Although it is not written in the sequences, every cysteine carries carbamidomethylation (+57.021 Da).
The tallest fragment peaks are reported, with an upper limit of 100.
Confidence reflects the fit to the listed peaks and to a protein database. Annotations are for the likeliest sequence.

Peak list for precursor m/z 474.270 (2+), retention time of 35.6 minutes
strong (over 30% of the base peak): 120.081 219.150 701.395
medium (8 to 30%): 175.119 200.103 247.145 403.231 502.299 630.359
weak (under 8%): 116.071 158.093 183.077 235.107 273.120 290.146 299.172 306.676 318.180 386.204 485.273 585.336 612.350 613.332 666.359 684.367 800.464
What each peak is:
175.119 → y1
290.146 → y2
403.231 → y3
502.299 → y4
630.359 → y5
701.395 → y6
800.464 → y7
247.145 → b2
318.180 → b3
158.093 → y1-NH3
273.120 → y2-NH3
386.204 → y3-NH3
485.273 → y4-NH3
612.350 → y5-H2O
613.332 → y5-NH3
306.676 → y5-H2O²⁺
684.367 → y6-NH3
219.150 → a2
200.103 → int. AQ
299.172 → int. VAQ
120.081 → F immonium
Peptide matches:
#1 FVAQVLDR (prob. 99%)
Chemical formula: C43H70N12O12 | Calculated monoisotopic mass: 946.5236 Da | Backbone bonds with an ion: 7 of 7

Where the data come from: The sample originates from Homo sapiens. The sample was digested using trypsin. Ion dissociation was performed by HCD.